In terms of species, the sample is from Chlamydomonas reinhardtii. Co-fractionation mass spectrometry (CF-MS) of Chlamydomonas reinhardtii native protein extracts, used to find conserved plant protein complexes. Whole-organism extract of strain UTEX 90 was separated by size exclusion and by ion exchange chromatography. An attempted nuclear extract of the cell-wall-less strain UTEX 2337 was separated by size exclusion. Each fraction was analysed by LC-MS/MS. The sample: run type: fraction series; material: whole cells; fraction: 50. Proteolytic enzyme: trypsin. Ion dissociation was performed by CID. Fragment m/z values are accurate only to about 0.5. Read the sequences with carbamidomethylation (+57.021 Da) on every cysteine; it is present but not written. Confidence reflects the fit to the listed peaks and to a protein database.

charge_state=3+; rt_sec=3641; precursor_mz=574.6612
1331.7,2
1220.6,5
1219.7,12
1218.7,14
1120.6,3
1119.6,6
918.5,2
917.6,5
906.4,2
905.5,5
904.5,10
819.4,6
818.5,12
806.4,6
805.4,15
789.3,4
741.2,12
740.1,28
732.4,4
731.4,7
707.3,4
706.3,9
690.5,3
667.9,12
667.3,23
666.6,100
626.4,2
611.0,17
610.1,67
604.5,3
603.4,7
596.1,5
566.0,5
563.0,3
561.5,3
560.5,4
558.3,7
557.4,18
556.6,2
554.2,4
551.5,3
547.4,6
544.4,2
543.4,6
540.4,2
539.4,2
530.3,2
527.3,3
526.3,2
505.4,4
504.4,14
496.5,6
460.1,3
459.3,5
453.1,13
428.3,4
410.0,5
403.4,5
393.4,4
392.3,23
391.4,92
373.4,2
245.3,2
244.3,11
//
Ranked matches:
1. LQGMIYVVSQVLFPK | 99%
Modifications: none | Chemical formula: C82H132N18O20S | Theoretical neutral mass: 1720.9586 Da | Mass error: +1.8 ppm | Share of listed intensity explained: 75% | Bonds covered: 9 of 14 | Order taken from the database: L1-I5, P14-K15
Labelled peaks: b12 2+ at 666.6; y3 at 391.4; b11 2+ at 610.1; b13 2+ at 740.1; y3 iso1 at 392.3; b7 at 805.4; b11 at 1218.7; y4 at 504.4; b8 2+ at 453.1; y7 at 818.5; b11 iso1 at 1219.7; y2 at 244.3; b8 at 904.5; b6 at 706.3; y6 at 731.4; y5 at 603.4; y7 iso1 at 819.4; b7 iso1 at 806.4; b5 at 543.4; b10 at 1119.6; b8 iso1 at 905.5; b7 2+ at 403.4; y8 at 917.6; y8 2+ at 459.3; b6 iso1 at 707.3; y4 iso1 at 505.4; b10 2+ at 560.5; y6 iso1 at 732.4; y5 iso1 at 604.5; b10-H2O 2+ at 551.5; b10 iso1 at 1120.6; y8 iso1 at 918.5; b5 iso1 at 544.4; b12 at 1331.7